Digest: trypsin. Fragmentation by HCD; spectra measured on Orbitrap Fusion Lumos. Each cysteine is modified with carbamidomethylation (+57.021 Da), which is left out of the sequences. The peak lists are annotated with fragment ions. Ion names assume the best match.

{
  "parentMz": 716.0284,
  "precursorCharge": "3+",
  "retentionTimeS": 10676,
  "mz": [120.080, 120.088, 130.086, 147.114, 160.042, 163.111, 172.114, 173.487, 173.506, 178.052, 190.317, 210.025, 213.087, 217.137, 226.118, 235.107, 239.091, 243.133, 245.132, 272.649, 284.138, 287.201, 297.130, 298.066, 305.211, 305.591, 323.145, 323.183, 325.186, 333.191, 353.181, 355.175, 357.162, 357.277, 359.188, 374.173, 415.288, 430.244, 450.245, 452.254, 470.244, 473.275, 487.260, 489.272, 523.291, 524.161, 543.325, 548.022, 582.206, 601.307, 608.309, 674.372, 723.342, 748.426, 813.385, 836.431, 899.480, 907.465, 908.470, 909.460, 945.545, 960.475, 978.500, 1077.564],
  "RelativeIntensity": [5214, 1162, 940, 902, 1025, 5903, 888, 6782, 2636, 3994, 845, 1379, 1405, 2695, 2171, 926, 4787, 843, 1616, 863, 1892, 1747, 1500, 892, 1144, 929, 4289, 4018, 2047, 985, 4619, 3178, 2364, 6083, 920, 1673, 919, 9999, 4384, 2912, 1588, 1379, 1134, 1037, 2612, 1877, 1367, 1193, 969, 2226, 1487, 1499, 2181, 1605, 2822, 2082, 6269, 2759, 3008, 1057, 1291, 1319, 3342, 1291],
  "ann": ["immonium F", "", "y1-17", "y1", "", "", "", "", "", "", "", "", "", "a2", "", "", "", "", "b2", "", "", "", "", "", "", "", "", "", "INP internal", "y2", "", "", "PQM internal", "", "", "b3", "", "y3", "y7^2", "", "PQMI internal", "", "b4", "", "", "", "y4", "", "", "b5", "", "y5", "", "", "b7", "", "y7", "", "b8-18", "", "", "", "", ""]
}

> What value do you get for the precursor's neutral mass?
Neutral mass = 3 × (m/z − 1.00728) = 2145.063 Da.

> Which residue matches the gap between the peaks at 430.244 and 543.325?
It works out to 113.081, which fits leucine or isoleucine (L/I) (residue mass 113.084).

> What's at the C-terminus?
K = lysine.

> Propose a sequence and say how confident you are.
MIEINPDLSSFPQMIPWK
Posterior probability: 0.99

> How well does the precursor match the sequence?
The error is -0.2 ppm relative to the theoretical m/z of 716.0286.